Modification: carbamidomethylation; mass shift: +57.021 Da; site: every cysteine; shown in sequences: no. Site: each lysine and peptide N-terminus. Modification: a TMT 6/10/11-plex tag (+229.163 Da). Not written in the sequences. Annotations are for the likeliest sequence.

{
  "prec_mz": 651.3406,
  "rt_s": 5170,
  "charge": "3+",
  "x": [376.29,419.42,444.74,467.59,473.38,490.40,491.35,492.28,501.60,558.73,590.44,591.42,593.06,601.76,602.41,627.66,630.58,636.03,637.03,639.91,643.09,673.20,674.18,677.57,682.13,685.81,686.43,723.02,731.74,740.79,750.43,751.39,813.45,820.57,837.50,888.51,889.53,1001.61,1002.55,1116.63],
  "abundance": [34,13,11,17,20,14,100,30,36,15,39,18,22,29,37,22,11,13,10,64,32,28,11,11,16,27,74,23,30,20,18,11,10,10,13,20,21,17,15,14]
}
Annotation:
- 376.29: y1 +K
- 491.35: y2 +D
- 590.44: y3 +V
- 750.43: y4 +C
- 837.50: y5 +S
- 419.42: y5(2+)
- 888.51: b6
- 444.74: b6(2+)
- 1001.61: b7 +L
- 501.60: b7(2+)
- 601.76: b9(2+) +NS
- 682.13: b10(2+) +C
- 731.74: b11(2+) +V
- 473.38: y2-H2O
- 593.06: b9-H2O(2+)
- 492.28: y2 isotope
- 591.42: y3 isotope
- 751.39: y4 isotope
Candidate: EALSEELNSCVDK
Conf.: secure, 99%
Could also be: -
Chemical formula: C76[13C]8H140N18[15N]2O30S | Monoisotopic mass: 1950.9974 Da | Matched intensity: 49% | Bonds covered: 7 of 12 | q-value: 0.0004 | Protein: Ninein (NIN, Q8N4C6) | Protein positions: 1717-1729 | Residues the ladder does not order: E1-E6

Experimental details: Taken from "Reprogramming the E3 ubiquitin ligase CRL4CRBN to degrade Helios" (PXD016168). Species: Homo sapiens. The sample: run type: fraction series; strain: Jurkat; material: cells; health: T-cell acute lymphoblastic leukemia cell line; time: 4 hours; tmt channels: vehicle (DMSO) x3, ALV1 1 µM, ALV2 1 µM; fraction: 8. Enzyme: trypsin. The measurements used Orbitrap Fusion Lumos as the mass spectrometer and CID for fragmentation. Low-resolution MS/MS; allow 0.5 m/z on fragment masses.